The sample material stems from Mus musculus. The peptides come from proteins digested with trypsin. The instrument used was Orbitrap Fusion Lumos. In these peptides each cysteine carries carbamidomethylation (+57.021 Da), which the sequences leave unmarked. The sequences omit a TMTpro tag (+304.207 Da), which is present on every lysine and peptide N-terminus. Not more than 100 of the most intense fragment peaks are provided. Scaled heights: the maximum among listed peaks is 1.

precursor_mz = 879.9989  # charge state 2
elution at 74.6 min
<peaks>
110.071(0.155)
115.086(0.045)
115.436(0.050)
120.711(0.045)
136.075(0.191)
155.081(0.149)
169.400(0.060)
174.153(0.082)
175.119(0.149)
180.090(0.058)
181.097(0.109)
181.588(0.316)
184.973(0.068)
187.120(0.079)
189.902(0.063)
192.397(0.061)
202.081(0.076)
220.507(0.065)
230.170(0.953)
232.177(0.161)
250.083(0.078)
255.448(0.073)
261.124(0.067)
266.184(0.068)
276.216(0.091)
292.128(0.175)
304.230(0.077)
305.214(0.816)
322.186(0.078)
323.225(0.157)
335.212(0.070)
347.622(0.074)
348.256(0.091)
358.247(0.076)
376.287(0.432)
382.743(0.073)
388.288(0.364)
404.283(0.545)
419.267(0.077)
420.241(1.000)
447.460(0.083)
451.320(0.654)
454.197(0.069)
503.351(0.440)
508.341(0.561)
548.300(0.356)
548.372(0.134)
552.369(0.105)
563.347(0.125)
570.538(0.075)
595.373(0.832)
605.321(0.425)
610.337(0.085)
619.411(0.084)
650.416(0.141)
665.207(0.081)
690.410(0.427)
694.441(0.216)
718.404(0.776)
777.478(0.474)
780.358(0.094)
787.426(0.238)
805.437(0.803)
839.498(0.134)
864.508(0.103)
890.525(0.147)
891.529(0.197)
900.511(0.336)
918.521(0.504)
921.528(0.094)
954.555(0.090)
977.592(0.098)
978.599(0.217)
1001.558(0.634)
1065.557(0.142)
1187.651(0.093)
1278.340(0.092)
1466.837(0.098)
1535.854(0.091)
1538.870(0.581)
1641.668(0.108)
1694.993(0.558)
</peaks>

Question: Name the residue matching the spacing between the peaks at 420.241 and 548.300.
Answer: The observed gap, 128.059, agrees with the residue mass of glutamine (Q), 128.059.

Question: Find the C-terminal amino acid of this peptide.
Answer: Lysine (K)

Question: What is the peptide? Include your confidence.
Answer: DQGLSIM(ox)VSGK
Est. probability: 99%
Also possible: n/a

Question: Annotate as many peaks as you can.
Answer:
  420.241 b1
  595.373 y3
  305.214 tag ion
  805.437 b5
  718.404 b4
  451.320 y1
  1001.558 b7-CH4SO
  508.341 y2
  918.521 b6
  777.478 y5-CH4SO
  690.410 a4
  605.321 b3
  548.300 b2
  900.511 b6-H2O
  787.426 b5-H2O
  694.441 y4
  890.525 a6
  1065.557 b7
  977.592 y7-CH4SO
  1187.651 b9-CH4SO
  954.555 y6

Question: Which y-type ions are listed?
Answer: y1, y2, y3, y4 and y6.

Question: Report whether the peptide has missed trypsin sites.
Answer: It has none.

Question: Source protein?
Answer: Vigilin (Hdlbp, Q8VDJ3), residues 122 to 132.

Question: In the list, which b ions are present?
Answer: b1, b2, b3, b4, b5, b6 and b7.